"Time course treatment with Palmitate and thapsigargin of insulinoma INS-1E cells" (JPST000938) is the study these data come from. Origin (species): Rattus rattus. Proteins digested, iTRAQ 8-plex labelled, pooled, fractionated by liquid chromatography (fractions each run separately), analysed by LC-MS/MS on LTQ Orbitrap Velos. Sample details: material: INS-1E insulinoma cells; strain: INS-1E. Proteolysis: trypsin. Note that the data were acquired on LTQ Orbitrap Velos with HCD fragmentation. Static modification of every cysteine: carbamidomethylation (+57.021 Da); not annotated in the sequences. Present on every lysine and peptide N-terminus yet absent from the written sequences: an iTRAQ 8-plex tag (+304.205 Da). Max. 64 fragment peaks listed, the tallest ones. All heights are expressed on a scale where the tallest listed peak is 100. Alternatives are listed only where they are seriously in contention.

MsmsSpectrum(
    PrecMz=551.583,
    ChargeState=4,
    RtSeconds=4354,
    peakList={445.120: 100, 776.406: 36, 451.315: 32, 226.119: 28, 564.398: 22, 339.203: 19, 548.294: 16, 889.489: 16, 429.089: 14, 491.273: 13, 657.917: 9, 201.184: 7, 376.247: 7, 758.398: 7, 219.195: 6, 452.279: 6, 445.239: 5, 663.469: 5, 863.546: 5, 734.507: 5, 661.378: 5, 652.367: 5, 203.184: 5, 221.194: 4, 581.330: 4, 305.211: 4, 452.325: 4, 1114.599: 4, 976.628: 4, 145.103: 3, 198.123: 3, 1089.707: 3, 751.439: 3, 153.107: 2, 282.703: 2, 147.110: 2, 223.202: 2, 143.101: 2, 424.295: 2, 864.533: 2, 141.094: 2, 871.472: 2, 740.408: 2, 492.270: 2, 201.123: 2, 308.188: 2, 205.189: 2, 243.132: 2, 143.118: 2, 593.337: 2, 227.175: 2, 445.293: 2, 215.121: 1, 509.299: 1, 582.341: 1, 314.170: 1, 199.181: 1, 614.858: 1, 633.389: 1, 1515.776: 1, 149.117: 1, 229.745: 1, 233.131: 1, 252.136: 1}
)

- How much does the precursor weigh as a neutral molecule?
  It is 2202.303 Da, since (m/z − 1.00728) × 4 gives that value.

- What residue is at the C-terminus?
  Lysine, symbol K.

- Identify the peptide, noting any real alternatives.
  ADGLDIPQLLEAVLK
Probability: 99%

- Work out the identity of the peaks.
  - y1, 451.315
- y2, 564.398
- y2²⁺, 282.703
- y3, 663.469
- y4, 734.507
- y5, 863.546
- y6, 976.628
- y7, 1089.707
- y9²⁺, 657.917
- b1, 376.247
- b2, 491.273
- b3, 548.294
- b4, 661.378
- b5, 776.406
- b6, 889.489
- b8, 1114.599
- b5-H2O, 758.398
- b6-H2O, 871.472
- a4, 633.389
- int PQ-CO, 198.123
- int LL-CO, 199.181
- int PQ, 226.119
- int LL, 227.175
- int LE, 243.132
- int LEA, 314.170
- int IPQ, 339.203
- int IPQL, 452.279
- int PQLLE, 581.330
- int PQLLEA, 652.367
- tag ion, 305.211
- y1 iso1, 452.325
- b2 iso1, 492.270
- int PQLLE iso1, 582.341

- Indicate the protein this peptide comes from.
  Fucose mutarotase (RGD1311186_predicted, A6HXF9, Rattus norvegicus), residues 50 to 64; the same sequence is also encoded elsewhere (other genes: 1).